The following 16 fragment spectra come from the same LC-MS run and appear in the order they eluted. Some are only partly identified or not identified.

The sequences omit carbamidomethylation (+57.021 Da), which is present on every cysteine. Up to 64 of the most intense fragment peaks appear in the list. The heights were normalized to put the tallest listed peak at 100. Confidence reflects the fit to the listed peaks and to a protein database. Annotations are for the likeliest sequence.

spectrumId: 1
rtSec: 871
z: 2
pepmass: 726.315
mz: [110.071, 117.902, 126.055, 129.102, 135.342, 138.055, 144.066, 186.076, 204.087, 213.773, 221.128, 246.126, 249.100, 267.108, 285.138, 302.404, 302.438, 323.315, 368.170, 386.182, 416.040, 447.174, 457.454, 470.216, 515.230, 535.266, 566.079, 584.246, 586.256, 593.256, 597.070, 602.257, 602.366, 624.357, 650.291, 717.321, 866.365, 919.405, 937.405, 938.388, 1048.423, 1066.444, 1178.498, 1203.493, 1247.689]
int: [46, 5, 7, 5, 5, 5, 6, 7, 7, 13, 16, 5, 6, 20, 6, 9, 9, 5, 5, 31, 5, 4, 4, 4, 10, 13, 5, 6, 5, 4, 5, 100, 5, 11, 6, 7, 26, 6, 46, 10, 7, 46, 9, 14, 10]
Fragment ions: y4 at 535.266; y5 +D at 650.291; y7 +SE at 866.365; y8 +A at 937.405; y9 +E at 1066.444; y10 +H at 1203.493; y10++ at 602.257; b3 +TFH at 386.182; b4 +E at 515.230; b5 +A at 586.256; y9-H2O at 1048.423; y10-H2O++ at 593.256; b3-H2O at 368.170; a2 at 221.128; internal HE-H2O at 249.100; internal HE at 267.108; imm. H at 110.071
Suggested sequence: TFHEASEDCISR
Confidence: very high, 99%
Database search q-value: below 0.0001 | Taxon: Homo sapiens | Stretches of unproven order: T1-F2, S6-E7, C9-R12

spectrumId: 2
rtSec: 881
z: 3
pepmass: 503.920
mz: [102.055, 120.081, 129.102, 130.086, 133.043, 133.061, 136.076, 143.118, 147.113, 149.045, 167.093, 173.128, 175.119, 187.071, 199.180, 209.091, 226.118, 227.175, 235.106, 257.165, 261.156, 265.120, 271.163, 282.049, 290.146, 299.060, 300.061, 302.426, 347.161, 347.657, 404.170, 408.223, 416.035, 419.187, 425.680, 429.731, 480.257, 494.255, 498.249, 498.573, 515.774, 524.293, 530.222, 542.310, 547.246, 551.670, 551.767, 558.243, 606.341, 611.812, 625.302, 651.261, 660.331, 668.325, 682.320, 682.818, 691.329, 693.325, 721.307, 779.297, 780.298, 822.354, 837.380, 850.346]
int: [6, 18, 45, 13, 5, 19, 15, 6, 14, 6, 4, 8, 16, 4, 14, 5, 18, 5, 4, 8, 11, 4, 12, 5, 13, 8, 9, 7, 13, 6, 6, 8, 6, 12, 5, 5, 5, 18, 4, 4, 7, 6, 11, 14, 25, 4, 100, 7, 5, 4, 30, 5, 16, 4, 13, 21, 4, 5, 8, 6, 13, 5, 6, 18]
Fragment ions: y1 +K at 147.113; y2 +N at 261.156; y3 +F at 408.223; y12++ at 691.329; b9++ at 494.255; b10++ +D at 551.767; b11++ +F at 625.302; b12++ +N at 682.320; y1-H2O at 129.102; y1-NH3 at 130.086; y12-NH3++ at 682.818; b2-H2O at 226.118; prec-NH3+++ at 498.249; imm. E at 102.055; imm. F at 120.081
Suggested sequence: KDEISVDSLDFNK
Confidence: high, 90%
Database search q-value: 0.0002 | Stretches of unproven order: D2-L9

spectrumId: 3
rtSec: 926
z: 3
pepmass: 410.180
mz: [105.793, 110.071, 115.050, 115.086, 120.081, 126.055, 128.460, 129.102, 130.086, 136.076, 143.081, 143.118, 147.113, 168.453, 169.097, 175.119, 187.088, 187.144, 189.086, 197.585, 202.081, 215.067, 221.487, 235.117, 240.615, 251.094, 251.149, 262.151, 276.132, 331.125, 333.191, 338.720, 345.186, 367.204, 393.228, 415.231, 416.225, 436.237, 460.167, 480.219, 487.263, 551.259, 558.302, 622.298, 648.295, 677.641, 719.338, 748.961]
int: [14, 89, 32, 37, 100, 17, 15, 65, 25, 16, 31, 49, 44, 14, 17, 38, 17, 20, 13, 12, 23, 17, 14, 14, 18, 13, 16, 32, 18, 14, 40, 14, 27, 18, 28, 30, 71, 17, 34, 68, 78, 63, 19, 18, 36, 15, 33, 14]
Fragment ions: y1 +R at 175.119; y2 +S at 262.151; y4 +AM(ox) at 480.219; y4++ at 240.615; y5 +A at 551.259; y5++ at 276.132; y6 +A at 622.298; b2 +NS at 202.081; b3 +E at 331.125; b4 +E at 460.167; y3-CH4SO at 345.186; y4-CH4SO at 416.225; y5-CH4SO at 487.263; y6-CH4SO at 558.302; imm. F at 120.081
Suggested sequence: NSEEFAAAM(ox)SR
Confidence: very high, 99%
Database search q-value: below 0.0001 | Taxon: Homo sapiens | Stretches of unproven order: N1-S2, A8-M9

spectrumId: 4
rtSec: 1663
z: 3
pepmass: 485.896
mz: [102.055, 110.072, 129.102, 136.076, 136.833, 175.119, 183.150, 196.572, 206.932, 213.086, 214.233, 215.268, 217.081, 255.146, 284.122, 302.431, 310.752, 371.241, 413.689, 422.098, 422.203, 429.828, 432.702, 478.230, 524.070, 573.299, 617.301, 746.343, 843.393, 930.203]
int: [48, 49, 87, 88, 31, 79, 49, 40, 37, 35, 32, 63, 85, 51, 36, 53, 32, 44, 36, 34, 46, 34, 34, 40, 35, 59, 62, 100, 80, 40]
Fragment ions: y1 +R at 175.119; y5 at 617.301; y6 +E at 746.343; y7 +P at 843.393; y7++ at 422.203; b2 +TD at 217.081; y7-NH3++ at 413.689; internal DAP at 284.122; imm. E at 102.055
Suggested sequence: TDAPDLPEENQAR
Confidence: high, 90%
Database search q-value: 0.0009 | Taxon: Homo sapiens | Stretches of unproven order: T1-D2, A3-L6, E9-A12

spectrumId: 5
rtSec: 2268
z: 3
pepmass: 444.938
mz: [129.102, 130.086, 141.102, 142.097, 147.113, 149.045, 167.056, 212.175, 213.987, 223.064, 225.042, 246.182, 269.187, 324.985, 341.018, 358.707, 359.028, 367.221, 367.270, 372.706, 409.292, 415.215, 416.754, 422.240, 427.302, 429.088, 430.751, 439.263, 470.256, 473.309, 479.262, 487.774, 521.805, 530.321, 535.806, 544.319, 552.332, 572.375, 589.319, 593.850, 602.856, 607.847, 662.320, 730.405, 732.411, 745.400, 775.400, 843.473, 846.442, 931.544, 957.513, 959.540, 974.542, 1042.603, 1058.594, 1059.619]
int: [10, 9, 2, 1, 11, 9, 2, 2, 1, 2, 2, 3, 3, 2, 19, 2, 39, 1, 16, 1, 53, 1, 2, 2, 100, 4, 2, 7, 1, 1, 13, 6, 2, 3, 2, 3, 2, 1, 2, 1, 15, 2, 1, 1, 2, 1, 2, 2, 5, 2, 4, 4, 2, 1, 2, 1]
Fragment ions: y1 +K at 147.113; y2 +V at 246.182; y4 +NL at 473.309; y5 +V at 572.375; y9++ at 552.332; y10++ +T at 602.856; b7++ at 430.751; b8 +N at 974.542; b8++ at 487.774; b9++ +L at 544.319; b10++ +V at 593.850; y1-H2O at 129.102; y1-NH3 at 130.086; b6-NH3++ at 372.706; b7-NH3 at 843.473; b7-NH3++ at 422.240; b8-NH3 at 957.513; b8-NH3++ at 479.262; b9-NH3++ at 535.806; prec-NH3+++ at 439.263
Suggested sequence: KTDRFLVNLVK
Confidence: very high, 99%
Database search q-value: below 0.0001 | Taxon: Homo sapiens | Stretches of unproven order: D3-L6

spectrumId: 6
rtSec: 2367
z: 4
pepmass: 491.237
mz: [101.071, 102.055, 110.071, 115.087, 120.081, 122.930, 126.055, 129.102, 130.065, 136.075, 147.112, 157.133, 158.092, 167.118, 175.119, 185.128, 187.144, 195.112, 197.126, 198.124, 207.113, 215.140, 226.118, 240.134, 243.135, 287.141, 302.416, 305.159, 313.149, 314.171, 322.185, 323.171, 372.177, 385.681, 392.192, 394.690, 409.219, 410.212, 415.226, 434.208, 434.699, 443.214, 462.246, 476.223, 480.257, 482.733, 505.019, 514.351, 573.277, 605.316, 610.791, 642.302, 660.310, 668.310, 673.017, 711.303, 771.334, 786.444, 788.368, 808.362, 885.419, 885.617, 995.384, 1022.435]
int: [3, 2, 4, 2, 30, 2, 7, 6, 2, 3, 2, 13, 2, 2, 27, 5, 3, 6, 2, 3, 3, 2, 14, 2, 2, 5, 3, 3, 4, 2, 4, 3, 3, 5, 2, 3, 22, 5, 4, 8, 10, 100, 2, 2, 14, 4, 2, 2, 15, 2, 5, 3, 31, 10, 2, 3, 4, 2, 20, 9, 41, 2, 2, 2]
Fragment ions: y1 +R at 175.119; y2 +F at 322.185; y3 +S at 409.219; y4 +A at 480.257; b2 +AL at 185.128; b3 +E at 314.171; b10++ at 610.791; b11++ +D at 668.310; y1-NH3 at 158.092; y2-NH3 at 305.159; y3-NH3 at 392.192; y4-H2O at 462.246; b2-H2O at 167.118; a2 at 157.133; imm. E at 102.055; imm. F at 120.081; imm. Y at 136.075
Suggested sequence: ALEKYKEENDDFASFR
Confidence: very high, 99%
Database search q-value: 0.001 | Taxon: Homo sapiens | Stretches of unproven order: A1-L2, K4-D10

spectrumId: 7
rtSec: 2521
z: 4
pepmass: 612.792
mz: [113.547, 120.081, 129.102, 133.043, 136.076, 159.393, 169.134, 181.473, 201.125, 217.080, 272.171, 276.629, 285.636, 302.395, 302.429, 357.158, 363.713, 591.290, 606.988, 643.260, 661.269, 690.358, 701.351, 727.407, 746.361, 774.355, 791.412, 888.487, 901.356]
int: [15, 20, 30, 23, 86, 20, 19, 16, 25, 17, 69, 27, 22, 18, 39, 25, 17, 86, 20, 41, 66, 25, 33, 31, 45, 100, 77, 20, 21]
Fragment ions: y2 +PR at 272.171; y5 +AM(ox)T at 591.290; y6 +V at 690.358; y7 +T at 791.412; b5 at 661.269; b6 +I at 774.355; y7-CH4SO at 727.407; b5-H2O at 643.260; a6 at 746.361; internal SI at 201.125; internal PVC at 357.158; imm. C(cam) at 133.043
Suggested sequence: RQECSIPVCGQDQVTVAM(ox)TPR
Confidence: high, 90%
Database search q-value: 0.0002 | Taxon: Homo sapiens | Stretches of unproven order: R1-S5, P7-V14, A17-T19, P20-R21

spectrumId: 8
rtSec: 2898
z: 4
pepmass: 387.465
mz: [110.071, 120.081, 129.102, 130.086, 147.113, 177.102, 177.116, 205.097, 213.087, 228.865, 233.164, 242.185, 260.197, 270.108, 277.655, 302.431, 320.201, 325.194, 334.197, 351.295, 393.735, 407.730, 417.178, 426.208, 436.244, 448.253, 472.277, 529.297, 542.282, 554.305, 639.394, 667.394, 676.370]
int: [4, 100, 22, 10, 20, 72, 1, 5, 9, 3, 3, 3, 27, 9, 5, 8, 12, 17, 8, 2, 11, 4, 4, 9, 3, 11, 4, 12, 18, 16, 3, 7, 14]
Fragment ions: y1 +K at 147.113; y2 +L at 260.197; y4 +PD at 472.277; y5 +G at 529.297; y6 +F at 676.370; y12+++ at 448.253; b2 +GF at 205.097; b8++ at 436.244; y1-H2O at 129.102; y1-NH3 at 130.086; y2-H2O at 242.185; a2 at 177.102; internal PD at 213.087; internal GPD at 270.108; internal FGPD at 417.178; internal PRGD at 426.208; internal PRGDK at 554.305; imm. F at 120.081
Suggested sequence: GFPRGDKLFGPDLK
Confidence: high, 90%
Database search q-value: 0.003 | Taxon: Homo sapiens | Stretches of unproven order: G1-F2, P3-L8, P11-D12

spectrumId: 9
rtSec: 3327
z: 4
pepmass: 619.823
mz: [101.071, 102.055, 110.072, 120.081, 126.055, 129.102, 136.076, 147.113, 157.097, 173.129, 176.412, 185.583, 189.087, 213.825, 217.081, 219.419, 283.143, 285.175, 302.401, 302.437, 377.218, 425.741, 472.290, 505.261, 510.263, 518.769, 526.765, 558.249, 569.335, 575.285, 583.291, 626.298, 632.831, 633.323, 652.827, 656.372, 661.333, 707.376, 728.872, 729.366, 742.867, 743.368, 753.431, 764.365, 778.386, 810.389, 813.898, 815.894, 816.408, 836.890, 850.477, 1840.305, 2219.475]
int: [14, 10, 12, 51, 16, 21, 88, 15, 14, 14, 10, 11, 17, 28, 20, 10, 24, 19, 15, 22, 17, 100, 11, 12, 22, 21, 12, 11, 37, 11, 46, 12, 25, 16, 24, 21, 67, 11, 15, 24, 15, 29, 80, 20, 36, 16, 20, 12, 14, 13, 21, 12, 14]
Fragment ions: y4 at 472.290; y5 +P at 569.335; y5++ at 285.175; y6 +S at 656.372; y7 +P at 753.431; y7++ at 377.218; y8 +P at 850.477; y8++ at 425.741; b8++ at 518.769; b9++ +E at 583.291; b10++ +V at 632.831; b11++ +G at 661.333; b12++ +Y at 742.867; b13++ +A at 778.386; b14++ +A at 813.898; b15+++ +P at 575.285; b8-NH3++ at 510.263; b11-NH3++ at 652.827; a1 at 101.071; internal VG-CO at 129.102; internal VG at 157.097; imm. E at 102.055; imm. H at 110.072; imm. F at 120.081; imm. Y at 136.076
Suggested sequence: QLRPEHFQEVGYAAPPSPPLSR
Confidence: very high, 99%
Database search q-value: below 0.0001 | Taxon: Homo sapiens | Stretches of unproven order: Q1-Q8, P19-R22

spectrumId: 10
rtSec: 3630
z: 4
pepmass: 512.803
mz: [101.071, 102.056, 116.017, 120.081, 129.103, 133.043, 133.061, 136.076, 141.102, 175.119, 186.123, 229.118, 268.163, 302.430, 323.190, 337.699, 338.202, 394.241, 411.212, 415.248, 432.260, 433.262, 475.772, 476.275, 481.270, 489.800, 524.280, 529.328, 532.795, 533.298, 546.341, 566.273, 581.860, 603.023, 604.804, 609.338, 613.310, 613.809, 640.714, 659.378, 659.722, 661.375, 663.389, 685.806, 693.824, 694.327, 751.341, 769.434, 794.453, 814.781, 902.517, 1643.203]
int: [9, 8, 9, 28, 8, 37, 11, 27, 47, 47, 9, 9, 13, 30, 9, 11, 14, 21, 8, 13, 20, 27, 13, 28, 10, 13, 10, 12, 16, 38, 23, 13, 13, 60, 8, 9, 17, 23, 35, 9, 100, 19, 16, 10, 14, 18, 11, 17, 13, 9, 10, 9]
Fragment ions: y1 +R at 175.119; y7++ at 433.262; y8++ +L at 489.800; y9++ +L at 546.341; y10++ +A at 581.860; y11++ +Y at 663.389; y13++ +PD at 769.434; y15+++ +LR at 603.023; y16+++ +L at 640.714; y17+++ +G at 659.722; a2 at 101.071; imm. Y at 136.076
Suggested sequence: AGLLRPDYALLGHRQLVR
Confidence: very high, 99%
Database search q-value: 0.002 | Taxon: Homo sapiens | Stretches of unproven order: L4-R5, P6-D7, G12-V17

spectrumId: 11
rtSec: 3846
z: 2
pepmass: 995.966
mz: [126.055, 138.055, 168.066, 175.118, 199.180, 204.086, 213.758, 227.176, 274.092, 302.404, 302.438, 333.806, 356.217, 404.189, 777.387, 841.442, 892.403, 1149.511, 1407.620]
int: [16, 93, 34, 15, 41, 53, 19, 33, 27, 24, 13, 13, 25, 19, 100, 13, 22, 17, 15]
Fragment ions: y1 +R at 175.118; y3 +ND at 404.189; y6 +PYL at 777.387; y7 +D at 892.403; y9 +QE at 1149.511; y11 +EE at 1407.620; b2 +II at 227.176; b3 +E at 356.217; a2 at 199.180
Suggested sequence: IIEVEEEQEDPYLNDR
Confidence: very high, 99%
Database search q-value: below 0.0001 | Taxon: Homo sapiens | Stretches of unproven order: V4-E5, Q8-E9, P11-L13, N14-D15

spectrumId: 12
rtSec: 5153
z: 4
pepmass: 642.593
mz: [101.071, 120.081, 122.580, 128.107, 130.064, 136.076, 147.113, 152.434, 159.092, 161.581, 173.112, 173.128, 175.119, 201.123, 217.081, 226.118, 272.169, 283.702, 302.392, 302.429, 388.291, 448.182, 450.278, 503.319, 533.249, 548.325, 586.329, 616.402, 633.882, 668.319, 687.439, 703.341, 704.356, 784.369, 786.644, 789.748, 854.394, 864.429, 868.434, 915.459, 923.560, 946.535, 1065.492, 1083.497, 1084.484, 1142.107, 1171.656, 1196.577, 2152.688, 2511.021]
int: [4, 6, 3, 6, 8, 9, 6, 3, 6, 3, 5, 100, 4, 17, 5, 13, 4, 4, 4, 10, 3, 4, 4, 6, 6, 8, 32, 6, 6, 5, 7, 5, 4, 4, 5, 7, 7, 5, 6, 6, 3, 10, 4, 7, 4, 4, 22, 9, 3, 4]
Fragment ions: y1 +K at 147.113; y3 +KL at 388.291; y4 +D at 503.319; y5 +I at 616.402; y6 +A at 687.439; y8 +CV at 946.535; y10 +PQ at 1171.656; y10++ at 586.329; y20+++ at 789.748; b2 +SI at 201.123; b8 at 868.434; a2 at 173.128; internal PQ at 226.118; imm. Q at 101.071; imm. W at 159.092
Suggested sequence: SITCIHGVWTQLPQCVAIDKLK
Confidence: high, 90%
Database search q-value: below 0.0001 | Taxon: Homo sapiens | Stretches of unproven order: S1-I2, T3-V8, W9-L12, P13-Q14, C15-V16, K20-L21

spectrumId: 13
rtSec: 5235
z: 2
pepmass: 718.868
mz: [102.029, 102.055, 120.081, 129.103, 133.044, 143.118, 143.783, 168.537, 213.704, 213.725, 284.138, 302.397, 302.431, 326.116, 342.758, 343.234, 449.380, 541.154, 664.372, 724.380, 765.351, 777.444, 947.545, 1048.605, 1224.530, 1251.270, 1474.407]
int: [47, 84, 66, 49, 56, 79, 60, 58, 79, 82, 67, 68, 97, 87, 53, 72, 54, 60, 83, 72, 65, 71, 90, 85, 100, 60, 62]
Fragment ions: y3 +PVK at 343.234; y6 +SSF at 664.372; y7 +L at 777.444; y9 +GL at 947.545; y10 +T at 1048.605; y1-H2O at 129.103; imm. E at 102.055; imm. F at 120.081
Suggested sequence: DGSETGLLSSFPVK
Confidence: high, 90%
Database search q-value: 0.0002 | Taxon: Homo sapiens | Stretches of unproven order: D1-E4, G6-L7, S9-F11, P12-K14

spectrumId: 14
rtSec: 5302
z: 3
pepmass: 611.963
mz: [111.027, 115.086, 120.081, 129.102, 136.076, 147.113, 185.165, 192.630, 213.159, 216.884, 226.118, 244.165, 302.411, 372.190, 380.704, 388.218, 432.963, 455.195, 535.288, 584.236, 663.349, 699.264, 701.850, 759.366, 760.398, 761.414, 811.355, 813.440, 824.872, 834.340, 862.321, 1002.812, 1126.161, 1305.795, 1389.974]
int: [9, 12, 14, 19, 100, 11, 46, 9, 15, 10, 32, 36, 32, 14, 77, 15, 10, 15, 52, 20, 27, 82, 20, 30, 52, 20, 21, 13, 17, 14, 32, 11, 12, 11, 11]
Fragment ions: y1 +K at 147.113; y2 +P at 244.165; y4 +GS at 388.218; y5 +F at 535.288; y6 +Q at 663.349; y7 +P at 760.398; y7++ at 380.704; y14++ at 811.355; b2 +LV at 213.159; y1-H2O at 129.102; y7-NH3++ at 372.190; a2 at 185.165; internal PQ at 226.118; internal PPME at 455.195; internal PPMEE at 584.236; internal PPMEED at 699.264; imm. F at 120.081; imm. Y at 136.076
Suggested sequence: LVPPMEEDYPQFGSPK
Confidence: high, 90%
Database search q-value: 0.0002 | Taxon: Homo sapiens | Stretches of unproven order: L1-V2, P3-Y9, G13-S14

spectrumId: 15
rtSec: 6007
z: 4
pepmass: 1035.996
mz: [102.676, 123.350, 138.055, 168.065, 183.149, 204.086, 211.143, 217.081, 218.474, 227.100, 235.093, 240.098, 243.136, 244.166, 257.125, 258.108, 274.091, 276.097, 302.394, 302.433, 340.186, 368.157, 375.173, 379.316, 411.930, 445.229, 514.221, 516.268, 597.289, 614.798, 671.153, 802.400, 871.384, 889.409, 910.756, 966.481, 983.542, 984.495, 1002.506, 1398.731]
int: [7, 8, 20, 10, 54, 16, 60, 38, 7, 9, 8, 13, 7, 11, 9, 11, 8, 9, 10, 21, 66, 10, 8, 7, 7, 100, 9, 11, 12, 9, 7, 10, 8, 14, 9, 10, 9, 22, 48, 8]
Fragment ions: y2 +ES at 235.093; y4 +PL at 445.229; y5 +A at 516.268; b2 +ES at 217.081; b7 at 802.400; b8 +S at 889.409; b9 +L at 1002.506; b11++ +PE at 614.798; b9-H2O at 984.495; internal LPE at 340.186; internal EQQQ at 514.221; internal PELEQ at 597.289
Suggested sequence: ESQDKTLSLPELEQQQEQQQEQQQEQVQM(ox)LAPLES
Confidence: low, 60%

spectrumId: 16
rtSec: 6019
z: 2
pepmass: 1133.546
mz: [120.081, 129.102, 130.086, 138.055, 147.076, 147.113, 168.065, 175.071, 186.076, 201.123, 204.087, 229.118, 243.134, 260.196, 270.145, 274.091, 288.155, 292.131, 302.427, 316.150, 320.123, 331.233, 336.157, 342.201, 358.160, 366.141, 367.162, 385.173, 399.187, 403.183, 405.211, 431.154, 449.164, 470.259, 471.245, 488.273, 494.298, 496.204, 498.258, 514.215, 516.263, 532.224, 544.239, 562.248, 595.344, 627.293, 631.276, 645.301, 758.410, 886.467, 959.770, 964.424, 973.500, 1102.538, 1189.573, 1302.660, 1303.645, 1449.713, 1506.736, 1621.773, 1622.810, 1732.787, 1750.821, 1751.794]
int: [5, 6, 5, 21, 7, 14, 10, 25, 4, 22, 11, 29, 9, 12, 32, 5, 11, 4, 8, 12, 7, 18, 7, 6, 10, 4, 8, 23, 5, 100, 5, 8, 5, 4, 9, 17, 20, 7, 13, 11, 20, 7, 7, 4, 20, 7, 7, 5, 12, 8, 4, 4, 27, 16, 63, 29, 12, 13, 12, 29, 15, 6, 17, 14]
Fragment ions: y1 +K at 147.113; y2 +L at 260.196; y3 +A at 331.233; y4 +Y at 494.298; y5 +T at 595.344; y6 +Y at 758.410; y7 +Q at 886.467; y8 +S at 973.500; y9 +E at 1102.538; y10 +S at 1189.573; y11 +I at 1302.660; y12 +F at 1449.713; y13 +G at 1506.736; b2 +SS at 175.071; b3 +I at 288.155; b4 +D at 403.183; b5 +I at 516.263; b6 +E at 645.301; y1-H2O at 129.102; y1-NH3 at 130.086; y15-NH3 at 1732.787; b3-H2O at 270.145; b4-H2O at 385.173; b5-H2O at 498.258; b6-H2O at 627.293; a2 at 147.076; a5 at 488.273; internal SI at 201.123; internal ID at 229.118; internal IE at 243.134; internal QY at 292.131; internal SID at 316.150; internal TYA at 336.157; internal IDI at 342.201; internal DIE at 358.160; internal GFIS at 405.211; internal IDIE at 471.245; imm. F at 120.081
Suggested sequence: SSIDIENGFISESQYTYALK at M+1
Confidence: high, 90%
Stretches of unproven order: none

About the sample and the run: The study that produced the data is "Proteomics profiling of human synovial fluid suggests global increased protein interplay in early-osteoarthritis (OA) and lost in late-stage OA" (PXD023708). The sample under study is from Homo sapiens. The sample: material: synovial fluid; clinical group: knee osteoarthritis. Digest: trypsin. Data were collected with HCD fragmentation on Q Exactive HF-X.